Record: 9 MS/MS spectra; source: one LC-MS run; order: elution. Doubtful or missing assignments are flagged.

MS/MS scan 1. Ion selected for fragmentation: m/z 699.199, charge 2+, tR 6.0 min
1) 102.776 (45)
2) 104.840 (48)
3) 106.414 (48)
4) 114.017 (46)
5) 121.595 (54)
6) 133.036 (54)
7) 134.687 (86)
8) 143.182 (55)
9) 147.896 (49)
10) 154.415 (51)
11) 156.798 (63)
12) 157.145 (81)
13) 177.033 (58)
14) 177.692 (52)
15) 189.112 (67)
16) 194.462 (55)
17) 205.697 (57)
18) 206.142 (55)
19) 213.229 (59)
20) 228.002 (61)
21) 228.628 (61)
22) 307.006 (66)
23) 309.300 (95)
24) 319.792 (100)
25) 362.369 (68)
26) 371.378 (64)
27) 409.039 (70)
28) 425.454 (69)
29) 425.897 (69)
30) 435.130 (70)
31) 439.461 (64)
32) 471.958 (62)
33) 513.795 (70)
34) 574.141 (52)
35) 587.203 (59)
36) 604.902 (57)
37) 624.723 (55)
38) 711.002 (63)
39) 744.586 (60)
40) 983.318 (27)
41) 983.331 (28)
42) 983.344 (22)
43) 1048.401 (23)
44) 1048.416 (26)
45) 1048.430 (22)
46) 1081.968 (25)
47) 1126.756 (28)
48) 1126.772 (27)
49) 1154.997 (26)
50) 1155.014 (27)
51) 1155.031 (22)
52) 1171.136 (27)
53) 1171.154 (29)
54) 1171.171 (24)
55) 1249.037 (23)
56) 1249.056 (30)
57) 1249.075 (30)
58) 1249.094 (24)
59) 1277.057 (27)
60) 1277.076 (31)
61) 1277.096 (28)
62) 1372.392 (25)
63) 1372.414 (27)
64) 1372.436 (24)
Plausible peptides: no peptide assigned

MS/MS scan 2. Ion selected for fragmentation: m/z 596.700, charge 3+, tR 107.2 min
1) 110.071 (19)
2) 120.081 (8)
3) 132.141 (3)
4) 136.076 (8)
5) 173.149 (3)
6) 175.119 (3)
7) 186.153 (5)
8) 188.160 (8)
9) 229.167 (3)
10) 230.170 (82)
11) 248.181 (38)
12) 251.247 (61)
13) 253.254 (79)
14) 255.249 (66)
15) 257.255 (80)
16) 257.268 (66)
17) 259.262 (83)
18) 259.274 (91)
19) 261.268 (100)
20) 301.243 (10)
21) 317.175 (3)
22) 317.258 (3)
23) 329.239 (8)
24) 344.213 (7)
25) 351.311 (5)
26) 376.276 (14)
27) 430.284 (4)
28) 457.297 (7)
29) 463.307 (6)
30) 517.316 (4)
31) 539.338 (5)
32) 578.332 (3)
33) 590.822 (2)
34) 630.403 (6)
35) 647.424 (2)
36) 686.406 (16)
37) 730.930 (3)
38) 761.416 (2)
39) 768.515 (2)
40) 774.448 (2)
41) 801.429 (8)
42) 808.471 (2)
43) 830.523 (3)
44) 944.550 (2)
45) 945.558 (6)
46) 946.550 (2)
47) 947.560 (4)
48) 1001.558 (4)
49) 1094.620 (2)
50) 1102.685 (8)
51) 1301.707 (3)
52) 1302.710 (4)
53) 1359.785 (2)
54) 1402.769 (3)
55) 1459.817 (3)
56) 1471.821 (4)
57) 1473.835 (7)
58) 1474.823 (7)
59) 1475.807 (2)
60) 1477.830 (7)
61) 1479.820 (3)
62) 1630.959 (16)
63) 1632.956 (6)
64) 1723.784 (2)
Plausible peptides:
1. [+229.1629]-VTSLK[+229.1629]DFYK[+229.1629] (highly likely)
Peak identities:
1) 110.071 (19) = n/a
2) 120.081 (8) = F immonium
3) 132.141 (3) = n/a
4) 136.076 (8) = Y immonium
5) 173.149 (3) = n/a
6) 175.119 (3) = n/a
7) 186.153 (5) = n/a
8) 188.160 (8) = n/a
9) 229.167 (3) = n/a
10) 230.170 (82) = whole tag
11) 248.181 (38) = n/a
12) 251.247 (61) = n/a
13) 253.254 (79) = n/a
14) 255.249 (66) = n/a
15) 257.255 (80) = n/a
16) 257.268 (66) = n/a
17) 259.262 (83) = n/a
18) 259.274 (91) = n/a
19) 261.268 (100) = n/a
20) 301.243 (10) = a1
21) 317.175 (3) = n/a
22) 317.258 (3) = n/a
23) 329.239 (8) = b1
24) 344.213 (7) = n/a
25) 351.311 (5) = n/a
26) 376.276 (14) = y1
27) 430.284 (4) = b2
28) 457.297 (7) = n/a
29) 463.307 (6) = n/a
30) 517.316 (4) = b3
31) 539.338 (5) = y2
32) 578.332 (3) = n/a
33) 590.822 (2) = n/a
34) 630.403 (6) = b4
35) 647.424 (2) = n/a
36) 686.406 (16) = y3
37) 730.930 (3) = n/a
38) 761.416 (2) = n/a
39) 768.515 (2) = n/a
40) 774.448 (2) = n/a
41) 801.429 (8) = y4
42) 808.471 (2) = n/a
43) 830.523 (3) = n/a
44) 944.550 (2) = n/a
45) 945.558 (6) = n/a
46) 946.550 (2) = n/a
47) 947.560 (4) = n/a
48) 1001.558 (4) = n/a
49) 1094.620 (2) = n/a
50) 1102.685 (8) = b6
51) 1301.707 (3) = n/a
52) 1302.710 (4) = n/a
53) 1359.785 (2) = n/a
54) 1402.769 (3) = n/a
55) 1459.817 (3) = n/a
56) 1471.821 (4) = n/a
57) 1473.835 (7) = n/a
58) 1474.823 (7) = n/a
59) 1475.807 (2) = n/a
60) 1477.830 (7) = n/a
61) 1479.820 (3) = n/a
62) 1630.959 (16) = n/a
63) 1632.956 (6) = n/a
64) 1723.784 (2) = n/a

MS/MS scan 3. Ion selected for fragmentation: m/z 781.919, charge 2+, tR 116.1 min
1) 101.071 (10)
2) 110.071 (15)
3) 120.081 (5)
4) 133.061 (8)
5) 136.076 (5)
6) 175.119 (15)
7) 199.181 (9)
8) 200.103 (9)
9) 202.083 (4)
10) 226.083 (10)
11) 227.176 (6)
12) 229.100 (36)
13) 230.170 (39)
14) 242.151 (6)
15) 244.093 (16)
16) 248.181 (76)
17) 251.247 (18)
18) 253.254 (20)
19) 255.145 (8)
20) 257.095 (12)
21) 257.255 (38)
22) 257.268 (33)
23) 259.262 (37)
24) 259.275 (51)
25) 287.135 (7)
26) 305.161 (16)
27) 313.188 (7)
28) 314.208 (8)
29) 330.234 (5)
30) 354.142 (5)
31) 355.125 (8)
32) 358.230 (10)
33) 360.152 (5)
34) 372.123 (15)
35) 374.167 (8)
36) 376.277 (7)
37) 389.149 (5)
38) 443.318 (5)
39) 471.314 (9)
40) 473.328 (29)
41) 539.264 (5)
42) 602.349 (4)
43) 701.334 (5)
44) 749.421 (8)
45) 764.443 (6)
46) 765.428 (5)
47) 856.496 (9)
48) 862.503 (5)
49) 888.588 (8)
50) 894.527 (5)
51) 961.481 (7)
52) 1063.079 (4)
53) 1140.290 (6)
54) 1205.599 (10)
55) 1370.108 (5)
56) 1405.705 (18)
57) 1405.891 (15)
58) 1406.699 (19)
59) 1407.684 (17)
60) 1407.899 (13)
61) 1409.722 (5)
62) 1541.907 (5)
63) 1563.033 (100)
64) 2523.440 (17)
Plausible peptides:
1. [+229.1629]-QLMFLSNNNPR (more likely than not)
Peak identities:
1) 101.071 (10) = Q immonium
2) 110.071 (15) = n/a
3) 120.081 (5) = F immonium
4) 133.061 (8) = n/a
5) 136.076 (5) = n/a
6) 175.119 (15) = y1
7) 199.181 (9) = n/a
8) 200.103 (9) = n/a
9) 202.083 (4) = n/a
10) 226.083 (10) = n/a
11) 227.176 (6) = n/a
12) 229.100 (36) = n/a
13) 230.170 (39) = whole tag
14) 242.151 (6) = n/a
15) 244.093 (16) = n/a
16) 248.181 (76) = n/a
17) 251.247 (18) = n/a
18) 253.254 (20) = n/a
19) 255.145 (8) = y2-17
20) 257.095 (12) = n/a
21) 257.255 (38) = n/a
22) 257.268 (33) = n/a
23) 259.262 (37) = n/a
24) 259.275 (51) = n/a
25) 287.135 (7) = n/a
26) 305.161 (16) = n/a
27) 313.188 (7) = n/a
28) 314.208 (8) = n/a
29) 330.234 (5) = a1
30) 354.142 (5) = n/a
31) 355.125 (8) = n/a
32) 358.230 (10) = b1
33) 360.152 (5) = n/a
34) 372.123 (15) = n/a
35) 374.167 (8) = n/a
36) 376.277 (7) = n/a
37) 389.149 (5) = n/a
38) 443.318 (5) = a2
39) 471.314 (9) = b2
40) 473.328 (29) = n/a
41) 539.264 (5) = n/a
42) 602.349 (4) = b3
43) 701.334 (5) = y6
44) 749.421 (8) = b4
45) 764.443 (6) = n/a
46) 765.428 (5) = n/a
47) 856.496 (9) = n/a
48) 862.503 (5) = b5
49) 888.588 (8) = n/a
50) 894.527 (5) = n/a
51) 961.481 (7) = y8
52) 1063.079 (4) = n/a
53) 1140.290 (6) = n/a
54) 1205.599 (10) = y10
55) 1370.108 (5) = n/a
56) 1405.705 (18) = n/a
57) 1405.891 (15) = n/a
58) 1406.699 (19) = n/a
59) 1407.684 (17) = n/a
60) 1407.899 (13) = n/a
61) 1409.722 (5) = n/a
62) 1541.907 (5) = n/a
63) 1563.033 (100) = n/a
64) 2523.440 (17) = n/a

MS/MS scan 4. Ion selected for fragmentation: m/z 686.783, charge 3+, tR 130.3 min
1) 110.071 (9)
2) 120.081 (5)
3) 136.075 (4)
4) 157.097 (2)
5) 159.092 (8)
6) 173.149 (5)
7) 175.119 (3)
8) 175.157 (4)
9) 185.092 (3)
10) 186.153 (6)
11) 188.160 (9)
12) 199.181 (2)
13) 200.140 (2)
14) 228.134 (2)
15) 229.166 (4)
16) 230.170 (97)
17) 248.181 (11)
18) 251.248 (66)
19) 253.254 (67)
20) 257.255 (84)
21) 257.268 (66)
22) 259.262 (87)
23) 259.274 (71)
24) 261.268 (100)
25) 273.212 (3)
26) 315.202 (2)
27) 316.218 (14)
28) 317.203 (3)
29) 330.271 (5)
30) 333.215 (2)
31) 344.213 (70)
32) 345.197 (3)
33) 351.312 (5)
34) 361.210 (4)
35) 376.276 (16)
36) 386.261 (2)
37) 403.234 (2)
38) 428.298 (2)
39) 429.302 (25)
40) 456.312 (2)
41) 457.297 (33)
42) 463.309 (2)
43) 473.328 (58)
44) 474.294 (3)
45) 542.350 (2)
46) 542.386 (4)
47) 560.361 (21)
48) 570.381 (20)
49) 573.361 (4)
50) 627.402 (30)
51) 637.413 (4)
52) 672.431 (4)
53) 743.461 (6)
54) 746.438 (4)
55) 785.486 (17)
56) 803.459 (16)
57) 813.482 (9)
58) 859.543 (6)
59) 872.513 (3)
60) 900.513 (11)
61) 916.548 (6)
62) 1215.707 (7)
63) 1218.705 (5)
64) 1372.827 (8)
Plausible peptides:
1. [+229.1629]-MIVVAVK[+229.1629]PSIVSK[+229.1629] (more likely than not)
Peak identities:
1) 110.071 (9) = n/a
2) 120.081 (5) = n/a
3) 136.075 (4) = n/a
4) 157.097 (2) = n/a
5) 159.092 (8) = n/a
6) 173.149 (5) = n/a
7) 175.119 (3) = n/a
8) 175.157 (4) = n/a
9) 185.092 (3) = n/a
10) 186.153 (6) = n/a
11) 188.160 (9) = n/a
12) 199.181 (2) = n/a
13) 200.140 (2) = n/a
14) 228.134 (2) = n/a
15) 229.166 (4) = n/a
16) 230.170 (97) = whole tag
17) 248.181 (11) = n/a
18) 251.248 (66) = n/a
19) 253.254 (67) = n/a
20) 257.255 (84) = n/a
21) 257.268 (66) = n/a
22) 259.262 (87) = n/a
23) 259.274 (71) = n/a
24) 261.268 (100) = n/a
25) 273.212 (3) = n/a
26) 315.202 (2) = n/a
27) 316.218 (14) = n/a
28) 317.203 (3) = n/a
29) 330.271 (5) = n/a
30) 333.215 (2) = a1
31) 344.213 (70) = n/a
32) 345.197 (3) = n/a
33) 351.312 (5) = n/a
34) 361.210 (4) = b1
35) 376.276 (16) = y1
36) 386.261 (2) = n/a
37) 403.234 (2) = n/a
38) 428.298 (2) = n/a
39) 429.302 (25) = n/a
40) 456.312 (2) = n/a
41) 457.297 (33) = n/a
42) 463.309 (2) = y2
43) 473.328 (58) = n/a
44) 474.294 (3) = b2
45) 542.350 (2) = n/a
46) 542.386 (4) = n/a
47) 560.361 (21) = n/a
48) 570.381 (20) = n/a
49) 573.361 (4) = b3
50) 627.402 (30) = n/a
51) 637.413 (4) = n/a
52) 672.431 (4) = b4
53) 743.461 (6) = b5
54) 746.438 (4) = n/a
55) 785.486 (17) = n/a
56) 803.459 (16) = n/a
57) 813.482 (9) = n/a
58) 859.543 (6) = y6
59) 872.513 (3) = n/a
60) 900.513 (11) = n/a
61) 916.548 (6) = n/a
62) 1215.707 (7) = n/a
63) 1218.705 (5) = n/a
64) 1372.827 (8) = n/a
Another precursor seems to contribute: [+229.1629]-NILGWSPK[+229.1629], 2+, precursor 686.92. Ions: 457.30 -> b2; 473.33 -> y2; 560.36 -> y3; 570.38 -> b3; 627.40 -> b4; 746.44 -> y4; 803.46 -> y5; 813.48 -> b5; 900.51 -> b6; 916.55 -> y6

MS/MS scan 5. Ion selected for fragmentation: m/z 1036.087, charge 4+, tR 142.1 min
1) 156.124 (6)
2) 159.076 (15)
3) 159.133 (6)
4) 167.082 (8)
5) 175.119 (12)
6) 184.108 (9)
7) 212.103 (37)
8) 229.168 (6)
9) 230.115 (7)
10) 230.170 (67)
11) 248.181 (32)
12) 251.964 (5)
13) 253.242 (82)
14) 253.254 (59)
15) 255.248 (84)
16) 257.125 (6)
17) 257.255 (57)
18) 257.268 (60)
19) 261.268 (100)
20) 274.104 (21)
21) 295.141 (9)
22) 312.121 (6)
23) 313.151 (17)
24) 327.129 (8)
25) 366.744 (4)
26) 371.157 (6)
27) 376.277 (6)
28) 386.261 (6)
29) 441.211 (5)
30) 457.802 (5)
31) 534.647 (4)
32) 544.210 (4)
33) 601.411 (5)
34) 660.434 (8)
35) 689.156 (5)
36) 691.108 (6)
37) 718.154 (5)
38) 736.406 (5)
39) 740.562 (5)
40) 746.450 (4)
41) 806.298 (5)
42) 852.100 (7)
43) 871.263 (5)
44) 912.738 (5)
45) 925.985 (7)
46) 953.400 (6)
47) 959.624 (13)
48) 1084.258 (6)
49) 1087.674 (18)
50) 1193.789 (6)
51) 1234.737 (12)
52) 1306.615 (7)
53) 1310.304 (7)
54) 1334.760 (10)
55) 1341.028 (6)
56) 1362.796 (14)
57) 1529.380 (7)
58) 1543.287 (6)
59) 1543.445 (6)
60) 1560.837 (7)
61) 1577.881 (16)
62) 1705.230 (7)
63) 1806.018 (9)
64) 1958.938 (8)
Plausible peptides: no reliable match

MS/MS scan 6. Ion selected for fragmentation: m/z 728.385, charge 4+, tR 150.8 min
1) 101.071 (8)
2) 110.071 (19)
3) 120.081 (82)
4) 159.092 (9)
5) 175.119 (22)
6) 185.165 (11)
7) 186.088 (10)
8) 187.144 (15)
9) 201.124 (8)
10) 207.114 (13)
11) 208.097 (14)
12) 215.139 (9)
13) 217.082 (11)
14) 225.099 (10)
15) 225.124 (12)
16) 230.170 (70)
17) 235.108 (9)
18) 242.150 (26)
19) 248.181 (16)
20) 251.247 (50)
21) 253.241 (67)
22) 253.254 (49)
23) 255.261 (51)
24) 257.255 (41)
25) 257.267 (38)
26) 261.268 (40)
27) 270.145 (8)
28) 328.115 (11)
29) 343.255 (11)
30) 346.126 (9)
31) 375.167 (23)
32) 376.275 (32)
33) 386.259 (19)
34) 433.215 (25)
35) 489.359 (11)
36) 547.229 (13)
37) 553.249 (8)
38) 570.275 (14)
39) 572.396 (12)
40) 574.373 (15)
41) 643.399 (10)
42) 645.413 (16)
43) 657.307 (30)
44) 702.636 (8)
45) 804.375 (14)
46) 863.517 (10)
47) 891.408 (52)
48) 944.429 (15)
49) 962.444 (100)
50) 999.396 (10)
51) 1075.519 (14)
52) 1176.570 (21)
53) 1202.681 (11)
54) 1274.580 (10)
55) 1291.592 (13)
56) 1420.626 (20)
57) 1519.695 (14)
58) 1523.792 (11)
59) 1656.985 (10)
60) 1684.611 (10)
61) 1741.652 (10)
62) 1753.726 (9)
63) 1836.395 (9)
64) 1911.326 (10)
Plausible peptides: unknown

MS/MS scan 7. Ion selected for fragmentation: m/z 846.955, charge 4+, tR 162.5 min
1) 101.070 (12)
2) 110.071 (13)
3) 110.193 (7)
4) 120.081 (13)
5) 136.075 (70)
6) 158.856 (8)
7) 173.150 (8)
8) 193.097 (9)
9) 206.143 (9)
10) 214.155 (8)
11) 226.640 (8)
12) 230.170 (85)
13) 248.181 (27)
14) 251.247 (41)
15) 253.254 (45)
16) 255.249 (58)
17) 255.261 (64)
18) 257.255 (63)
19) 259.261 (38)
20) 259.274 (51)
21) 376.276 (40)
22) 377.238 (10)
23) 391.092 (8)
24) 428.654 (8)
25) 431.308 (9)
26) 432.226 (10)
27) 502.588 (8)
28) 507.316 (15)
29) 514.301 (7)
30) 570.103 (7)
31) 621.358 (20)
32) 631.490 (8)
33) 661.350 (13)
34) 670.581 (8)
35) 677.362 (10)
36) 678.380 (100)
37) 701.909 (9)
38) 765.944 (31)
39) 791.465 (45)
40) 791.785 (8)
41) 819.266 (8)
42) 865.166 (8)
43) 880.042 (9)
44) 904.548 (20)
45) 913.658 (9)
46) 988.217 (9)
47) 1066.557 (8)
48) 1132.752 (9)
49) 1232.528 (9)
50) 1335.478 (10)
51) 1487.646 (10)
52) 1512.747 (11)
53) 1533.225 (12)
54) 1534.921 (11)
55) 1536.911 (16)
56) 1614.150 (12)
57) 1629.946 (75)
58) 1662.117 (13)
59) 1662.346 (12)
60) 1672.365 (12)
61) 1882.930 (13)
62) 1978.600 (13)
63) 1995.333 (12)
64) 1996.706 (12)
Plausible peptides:
1. [+229.1629]-FHYK[+229.1629]PSIAQVIC[+57.0215]DDGYQLIGNMK[+229.1629] (almost certain)
Peak identities:
1) 101.070 (12) = Q immonium
2) 110.071 (13) = H immonium
3) 110.193 (7) = n/a
4) 120.081 (13) = F immonium
5) 136.075 (70) = Y immonium
6) 158.856 (8) = n/a
7) 173.150 (8) = n/a
8) 193.097 (9) = n/a
9) 206.143 (9) = n/a
10) 214.155 (8) = n/a
11) 226.640 (8) = n/a
12) 230.170 (85) = whole tag
13) 248.181 (27) = n/a
14) 251.247 (41) = n/a
15) 253.254 (45) = n/a
16) 255.249 (58) = n/a
17) 255.261 (64) = n/a
18) 257.255 (63) = n/a
19) 259.261 (38) = n/a
20) 259.274 (51) = n/a
21) 376.276 (40) = y1
22) 377.238 (10) = b1
23) 391.092 (8) = C[+57.0215]DD internal
24) 428.654 (8) = n/a
25) 431.308 (9) = n/a
26) 432.226 (10) = n/a
27) 502.588 (8) = n/a
28) 507.316 (15) = y2
29) 514.301 (7) = b2
30) 570.103 (7) = n/a
31) 621.358 (20) = y3
32) 631.490 (8) = n/a
33) 661.350 (13) = y4-17
34) 670.581 (8) = n/a
35) 677.362 (10) = b3
36) 678.380 (100) = y4
37) 701.909 (9) = b8^2
38) 765.944 (31) = b9^2
39) 791.465 (45) = y5
40) 791.785 (8) = n/a
41) 819.266 (8) = n/a
42) 865.166 (8) = n/a
43) 880.042 (9) = n/a
44) 904.548 (20) = y6
45) 913.658 (9) = n/a
46) 988.217 (9) = n/a
47) 1066.557 (8) = n/a
48) 1132.752 (9) = n/a
49) 1232.528 (9) = n/a
50) 1335.478 (10) = n/a
51) 1487.646 (10) = n/a
52) 1512.747 (11) = n/a
53) 1533.225 (12) = n/a
54) 1534.921 (11) = n/a
55) 1536.911 (16) = n/a
56) 1614.150 (12) = n/a
57) 1629.946 (75) = b10
58) 1662.117 (13) = n/a
59) 1662.346 (12) = n/a
60) 1672.365 (12) = n/a
61) 1882.930 (13) = n/a
62) 1978.600 (13) = n/a
63) 1995.333 (12) = n/a
64) 1996.706 (12) = n/a

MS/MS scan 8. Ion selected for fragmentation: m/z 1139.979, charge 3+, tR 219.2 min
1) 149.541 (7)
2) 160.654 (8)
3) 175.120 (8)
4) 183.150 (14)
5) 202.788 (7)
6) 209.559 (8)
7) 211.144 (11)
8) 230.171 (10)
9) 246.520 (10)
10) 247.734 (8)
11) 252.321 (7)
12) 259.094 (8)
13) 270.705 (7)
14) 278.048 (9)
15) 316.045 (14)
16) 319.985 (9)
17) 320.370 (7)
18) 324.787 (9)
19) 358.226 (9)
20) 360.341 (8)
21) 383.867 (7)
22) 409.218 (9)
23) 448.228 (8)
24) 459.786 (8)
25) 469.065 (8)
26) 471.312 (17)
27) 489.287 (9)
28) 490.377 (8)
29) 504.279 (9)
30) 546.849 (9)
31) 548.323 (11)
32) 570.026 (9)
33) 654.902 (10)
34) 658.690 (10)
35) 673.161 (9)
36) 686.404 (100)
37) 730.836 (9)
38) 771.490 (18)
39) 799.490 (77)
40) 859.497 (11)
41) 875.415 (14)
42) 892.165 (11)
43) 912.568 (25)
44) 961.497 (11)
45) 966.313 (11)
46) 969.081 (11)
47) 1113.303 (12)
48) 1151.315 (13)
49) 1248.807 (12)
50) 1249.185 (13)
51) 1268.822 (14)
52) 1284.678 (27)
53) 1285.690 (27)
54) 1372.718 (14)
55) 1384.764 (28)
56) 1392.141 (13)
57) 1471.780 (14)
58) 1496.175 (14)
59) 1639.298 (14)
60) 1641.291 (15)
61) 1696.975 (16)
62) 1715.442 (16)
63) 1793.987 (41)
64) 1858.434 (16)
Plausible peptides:
1. [+229.1629]-GAITNILEENVLQPLLVSTSAIHLASETVR (highly likely)
Peak identities:
1) 149.541 (7) = n/a
2) 160.654 (8) = n/a
3) 175.120 (8) = y1
4) 183.150 (14) = n/a
5) 202.788 (7) = n/a
6) 209.559 (8) = n/a
7) 211.144 (11) = n/a
8) 230.171 (10) = whole tag
9) 246.520 (10) = n/a
10) 247.734 (8) = n/a
11) 252.321 (7) = n/a
12) 259.094 (8) = n/a
13) 270.705 (7) = n/a
14) 278.048 (9) = n/a
15) 316.045 (14) = n/a
16) 319.985 (9) = n/a
17) 320.370 (7) = n/a
18) 324.787 (9) = n/a
19) 358.226 (9) = b2
20) 360.341 (8) = n/a
21) 383.867 (7) = n/a
22) 409.218 (9) = SAIH internal
23) 448.228 (8) = y8-17^2
24) 459.786 (8) = n/a
25) 469.065 (8) = n/a
26) 471.312 (17) = b3
27) 489.287 (9) = n/a
28) 490.377 (8) = n/a
29) 504.279 (9) = y4
30) 546.849 (9) = n/a
31) 548.323 (11) = n/a
32) 570.026 (9) = n/a
33) 654.902 (10) = n/a
34) 658.690 (10) = n/a
35) 673.161 (9) = n/a
36) 686.404 (100) = b5
37) 730.836 (9) = n/a
38) 771.490 (18) = a6
39) 799.490 (77) = b6
40) 859.497 (11) = n/a
41) 875.415 (14) = n/a
42) 892.165 (11) = n/a
43) 912.568 (25) = b7
44) 961.497 (11) = n/a
45) 966.313 (11) = n/a
46) 969.081 (11) = n/a
47) 1113.303 (12) = n/a
48) 1151.315 (13) = n/a
49) 1248.807 (12) = n/a
50) 1249.185 (13) = n/a
51) 1268.822 (14) = n/a
52) 1284.678 (27) = b10
53) 1285.690 (27) = b10+i
54) 1372.718 (14) = n/a
55) 1384.764 (28) = n/a
56) 1392.141 (13) = n/a
57) 1471.780 (14) = n/a
58) 1496.175 (14) = n/a
59) 1639.298 (14) = n/a
60) 1641.291 (15) = n/a
61) 1696.975 (16) = y16
62) 1715.442 (16) = n/a
63) 1793.987 (41) = y17
64) 1858.434 (16) = n/a

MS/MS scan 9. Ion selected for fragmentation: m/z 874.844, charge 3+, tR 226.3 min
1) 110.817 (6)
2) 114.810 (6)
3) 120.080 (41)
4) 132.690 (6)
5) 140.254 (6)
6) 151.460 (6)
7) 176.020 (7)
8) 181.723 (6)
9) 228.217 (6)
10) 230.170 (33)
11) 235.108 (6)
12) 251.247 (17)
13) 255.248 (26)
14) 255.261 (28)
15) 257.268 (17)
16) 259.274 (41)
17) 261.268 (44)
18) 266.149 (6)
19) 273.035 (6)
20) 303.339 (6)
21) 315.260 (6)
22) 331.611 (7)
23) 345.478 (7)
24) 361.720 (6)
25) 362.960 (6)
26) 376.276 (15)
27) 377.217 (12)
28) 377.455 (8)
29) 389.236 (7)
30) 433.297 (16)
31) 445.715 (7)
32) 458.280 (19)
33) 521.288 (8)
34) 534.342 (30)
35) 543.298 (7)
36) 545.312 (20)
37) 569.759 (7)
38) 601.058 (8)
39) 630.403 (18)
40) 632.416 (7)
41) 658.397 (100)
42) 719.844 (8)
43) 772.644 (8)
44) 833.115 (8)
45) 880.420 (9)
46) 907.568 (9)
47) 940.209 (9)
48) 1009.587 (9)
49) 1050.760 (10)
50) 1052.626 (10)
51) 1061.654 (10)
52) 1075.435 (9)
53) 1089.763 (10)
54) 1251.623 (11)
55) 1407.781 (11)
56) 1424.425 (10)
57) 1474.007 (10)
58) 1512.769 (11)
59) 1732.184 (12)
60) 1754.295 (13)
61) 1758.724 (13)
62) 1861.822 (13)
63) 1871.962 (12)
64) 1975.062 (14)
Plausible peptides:
1. [+229.1629]-IDSLPPISFVLGGTTFTLTGK[+229.1629] (highly likely)
Peak identities:
1) 110.817 (6) = n/a
2) 114.810 (6) = n/a
3) 120.080 (41) = F immonium
4) 132.690 (6) = n/a
5) 140.254 (6) = n/a
6) 151.460 (6) = n/a
7) 176.020 (7) = n/a
8) 181.723 (6) = n/a
9) 228.217 (6) = n/a
10) 230.170 (33) = whole tag
11) 235.108 (6) = n/a
12) 251.247 (17) = n/a
13) 255.248 (26) = n/a
14) 255.261 (28) = n/a
15) 257.268 (17) = n/a
16) 259.274 (41) = n/a
17) 261.268 (44) = n/a
18) 266.149 (6) = n/a
19) 273.035 (6) = n/a
20) 303.339 (6) = n/a
21) 315.260 (6) = a1
22) 331.611 (7) = n/a
23) 345.478 (7) = n/a
24) 361.720 (6) = n/a
25) 362.960 (6) = n/a
26) 376.276 (15) = y1
27) 377.217 (12) = n/a
28) 377.455 (8) = n/a
29) 389.236 (7) = n/a
30) 433.297 (16) = y2
31) 445.715 (7) = n/a
32) 458.280 (19) = b2
33) 521.288 (8) = n/a
34) 534.342 (30) = y3
35) 543.298 (7) = n/a
36) 545.312 (20) = b3
37) 569.759 (7) = n/a
38) 601.058 (8) = n/a
39) 630.403 (18) = y4-17
40) 632.416 (7) = n/a
41) 658.397 (100) = b4
42) 719.844 (8) = n/a
43) 772.644 (8) = n/a
44) 833.115 (8) = n/a
45) 880.420 (9) = n/a
46) 907.568 (9) = n/a
47) 940.209 (9) = n/a
48) 1009.587 (9) = n/a
49) 1050.760 (10) = n/a
50) 1052.626 (10) = b8
51) 1061.654 (10) = n/a
52) 1075.435 (9) = n/a
53) 1089.763 (10) = n/a
54) 1251.623 (11) = n/a
55) 1407.781 (11) = n/a
56) 1424.425 (10) = n/a
57) 1474.007 (10) = n/a
58) 1512.769 (11) = n/a
59) 1732.184 (12) = n/a
60) 1754.295 (13) = n/a
61) 1758.724 (13) = n/a
62) 1861.822 (13) = n/a
63) 1871.962 (12) = n/a
64) 1975.062 (14) = n/a

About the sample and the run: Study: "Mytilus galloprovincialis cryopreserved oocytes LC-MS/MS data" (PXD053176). The sample was sourced from Mytilus galloprovincialis. Sample details: material: oocytes; multiplexed conditions: seawater control, DMSO 1.5 M, ethylene glycol 1.5 M, each cryoprotectant with flash freezing or monitored slow freezing; fraction: 8. Peptides were generated by digestion with trypsin. Instrument of acquisition: LTQ Orbitrap Elite.